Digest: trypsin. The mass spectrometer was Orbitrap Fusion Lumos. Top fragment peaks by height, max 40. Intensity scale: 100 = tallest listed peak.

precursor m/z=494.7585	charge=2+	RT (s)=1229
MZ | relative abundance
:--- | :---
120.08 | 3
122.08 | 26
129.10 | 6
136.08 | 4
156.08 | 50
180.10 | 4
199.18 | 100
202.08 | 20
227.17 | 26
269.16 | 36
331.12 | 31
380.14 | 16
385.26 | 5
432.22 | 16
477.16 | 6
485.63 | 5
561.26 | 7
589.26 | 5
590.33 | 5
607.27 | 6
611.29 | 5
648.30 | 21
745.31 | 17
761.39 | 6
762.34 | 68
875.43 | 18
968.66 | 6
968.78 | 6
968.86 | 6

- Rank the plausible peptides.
  IINSEYIH (near certain)

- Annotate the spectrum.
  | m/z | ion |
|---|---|
| 156.08 | y1 |
| 269.16 | y2 |
| 432.22 | y3 |
| 561.26 | y4 |
| 648.30 | y5 |
| 762.34 | y6 |
| 875.43 | y7 |
| 227.17 | b2 |
| 745.31 | y6-NH3 |
| 199.18 | a2 |
| 202.08 | internal NS |
| 331.12 | internal NSE |
| 380.14 | internal SEY |
| 136.08 | Imm-Y |

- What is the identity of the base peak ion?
  That's a2 at m/z 199.18, in other words the first 2 residues (II), charge 1+, minus CO.

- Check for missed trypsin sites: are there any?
  Missed sites: 0.

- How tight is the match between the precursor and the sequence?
  Theoretical m/z 494.7585; mass error -0.1 ppm.